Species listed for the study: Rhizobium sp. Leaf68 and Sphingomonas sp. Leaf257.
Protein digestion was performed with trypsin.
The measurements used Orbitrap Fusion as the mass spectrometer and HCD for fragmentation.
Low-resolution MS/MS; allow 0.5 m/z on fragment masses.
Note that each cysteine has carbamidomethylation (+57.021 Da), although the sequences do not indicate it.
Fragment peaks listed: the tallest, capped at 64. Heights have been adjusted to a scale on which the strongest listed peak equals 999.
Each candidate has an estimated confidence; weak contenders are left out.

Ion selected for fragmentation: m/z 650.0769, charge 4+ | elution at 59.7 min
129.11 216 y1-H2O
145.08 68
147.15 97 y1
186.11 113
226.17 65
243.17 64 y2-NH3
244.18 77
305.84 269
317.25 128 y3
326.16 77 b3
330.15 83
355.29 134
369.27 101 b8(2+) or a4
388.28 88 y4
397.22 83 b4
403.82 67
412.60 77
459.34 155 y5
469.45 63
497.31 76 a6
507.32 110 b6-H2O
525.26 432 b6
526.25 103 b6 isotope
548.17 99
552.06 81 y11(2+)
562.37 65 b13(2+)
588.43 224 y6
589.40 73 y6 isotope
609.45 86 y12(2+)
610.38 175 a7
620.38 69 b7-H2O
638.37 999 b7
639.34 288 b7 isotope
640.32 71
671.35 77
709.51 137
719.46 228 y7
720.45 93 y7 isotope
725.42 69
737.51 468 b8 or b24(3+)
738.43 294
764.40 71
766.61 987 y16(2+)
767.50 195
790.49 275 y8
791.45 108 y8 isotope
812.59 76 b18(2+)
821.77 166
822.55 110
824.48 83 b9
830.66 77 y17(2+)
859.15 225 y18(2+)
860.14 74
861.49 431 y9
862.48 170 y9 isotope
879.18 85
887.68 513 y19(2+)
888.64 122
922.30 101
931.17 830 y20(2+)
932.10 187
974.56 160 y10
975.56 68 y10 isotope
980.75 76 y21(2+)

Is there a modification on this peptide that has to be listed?
No modification to report.

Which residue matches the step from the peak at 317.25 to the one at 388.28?
Measured gap 71.03 versus residue mass 71.04: a match to alanine (A).

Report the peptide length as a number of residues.
28 amino acid residues.

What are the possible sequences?
1) MGHAGAIVSGGQGGAEDKIAAMEAAGIK, probability 99%

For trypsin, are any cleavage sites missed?
1 missed, following K18.

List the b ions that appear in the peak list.
b3, b4, b6, b7, b9, b13 and b18.

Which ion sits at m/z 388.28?
For m/z 388.28, the assignment is y4: the last 4 residues (AGIK), charge 1+.